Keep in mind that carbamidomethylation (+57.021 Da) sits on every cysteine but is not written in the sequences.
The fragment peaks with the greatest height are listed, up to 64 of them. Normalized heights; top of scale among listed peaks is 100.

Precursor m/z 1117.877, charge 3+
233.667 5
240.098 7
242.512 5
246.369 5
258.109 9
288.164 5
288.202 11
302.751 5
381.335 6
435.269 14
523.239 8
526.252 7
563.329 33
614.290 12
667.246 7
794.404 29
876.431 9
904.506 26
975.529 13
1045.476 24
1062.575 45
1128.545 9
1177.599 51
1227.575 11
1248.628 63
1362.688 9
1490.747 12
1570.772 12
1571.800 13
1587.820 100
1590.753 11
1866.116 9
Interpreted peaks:
288.20	y2
435.27	y3
563.33	y4
904.51	y7
975.53	y8
1062.58	y9
1177.60	y10
1248.63	y11
1490.75	y13
1587.82	y14
794.40	y14++
1045.48	b9
1570.77	y14-NH3
1227.58	b11-H2O
240.10	int(EQ-H2O)
258.11	int(EQ)
526.25	int(PELAD)
First choice: VQGYDGYYVLSVEQYPELADSANNIQFLR
Probability: 90%
Chemical formula: C152H223N37O49
Monoisotopic mass: 3350.6095 Da
Matched intensity: 80%
Cleavages seen: 11 of 28
Neutral mass: 3350.609 Da
Order not shown by the fragments: V1-V9, L10-Y15, E17-L18, N23-I25, L28-R29

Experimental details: The biological material was derived from Homo sapiens. Sample details: strain: OVCAR433; material: exosomes from cell culture; health: epithelial ovarian cancer; method: Q Exactive LC-MS/MS. The proteins had been digested by trypsin. The data were collected using HCD fragmentation.